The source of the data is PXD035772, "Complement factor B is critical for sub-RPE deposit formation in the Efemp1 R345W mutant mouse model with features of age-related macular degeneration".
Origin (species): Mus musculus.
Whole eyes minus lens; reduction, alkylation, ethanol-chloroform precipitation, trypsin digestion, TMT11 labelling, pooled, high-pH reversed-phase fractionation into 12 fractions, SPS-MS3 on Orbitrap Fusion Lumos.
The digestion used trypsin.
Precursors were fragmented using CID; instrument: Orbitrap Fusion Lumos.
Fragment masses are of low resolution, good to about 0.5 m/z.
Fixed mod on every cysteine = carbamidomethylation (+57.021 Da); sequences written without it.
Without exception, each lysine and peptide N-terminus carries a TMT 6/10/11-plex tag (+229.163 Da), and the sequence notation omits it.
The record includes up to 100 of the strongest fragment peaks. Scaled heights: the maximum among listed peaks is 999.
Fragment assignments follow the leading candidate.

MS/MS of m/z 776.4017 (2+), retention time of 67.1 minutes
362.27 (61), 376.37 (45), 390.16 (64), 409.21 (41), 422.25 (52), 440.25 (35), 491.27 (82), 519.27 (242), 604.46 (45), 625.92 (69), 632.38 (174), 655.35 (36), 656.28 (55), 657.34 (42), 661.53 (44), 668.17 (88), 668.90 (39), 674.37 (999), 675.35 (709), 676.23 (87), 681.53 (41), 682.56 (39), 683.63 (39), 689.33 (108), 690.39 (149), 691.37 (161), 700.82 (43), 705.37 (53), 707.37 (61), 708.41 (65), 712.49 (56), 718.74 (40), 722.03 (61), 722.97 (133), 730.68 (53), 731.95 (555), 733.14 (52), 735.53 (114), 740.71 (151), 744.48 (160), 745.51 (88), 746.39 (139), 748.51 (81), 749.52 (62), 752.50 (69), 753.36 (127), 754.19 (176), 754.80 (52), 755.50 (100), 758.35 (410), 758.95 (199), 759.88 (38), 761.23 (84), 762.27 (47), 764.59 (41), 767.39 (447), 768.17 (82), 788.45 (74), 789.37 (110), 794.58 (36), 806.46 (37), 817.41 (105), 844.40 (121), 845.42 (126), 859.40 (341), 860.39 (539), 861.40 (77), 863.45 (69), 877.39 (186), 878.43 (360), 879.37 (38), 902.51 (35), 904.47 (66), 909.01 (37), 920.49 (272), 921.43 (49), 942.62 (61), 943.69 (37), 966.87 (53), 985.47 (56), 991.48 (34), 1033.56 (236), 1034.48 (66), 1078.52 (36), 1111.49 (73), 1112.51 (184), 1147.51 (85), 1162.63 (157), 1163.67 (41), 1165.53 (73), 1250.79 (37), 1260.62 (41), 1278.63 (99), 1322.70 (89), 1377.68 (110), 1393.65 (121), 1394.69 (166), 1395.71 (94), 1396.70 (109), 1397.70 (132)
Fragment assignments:
- 735.53: y7
- 806.46: y8 +A
- 863.45: y9 +G
- 920.49: y10 +G
- 1033.56: y11 +I
- 1162.63: y12 +E
- 390.16: b1 +C
- 519.27: b2 +E
- 632.38: b3 +I
- 689.33: b4 +G
- 746.39: b5 +G
- 817.41: b6 +A
- 904.47: b7 +S
- 991.48: b8 +S
- 1078.52: b9 +S
- 1165.53: b10 +S
- 1278.63: b11 +I
- 1377.68: b12 +V
- 788.45: y8-H2O
- 845.42: y9-H2O
- 902.51: y10-H2O
- 1147.51: b10-H2O
- 1260.62: b11-H2O
- 362.27: a1
- 491.27: a2
- 604.46: a3
- 767.39: p-H2O++
- 921.43: y10 M+1
- 1034.48: y11 M+1
- 1163.67: y12 M+1
Peptide call: CEIGGASSSSIVR (99%)
Formula: C60[13C]4H111N18[15N]O23S; Precursor mass error: -2.4 ppm; Explained intensity: 27%; Backbone bonds with an ion: 12 of 12; Measured neutral mass: 1550.789 Da; Order not shown by the fragments: none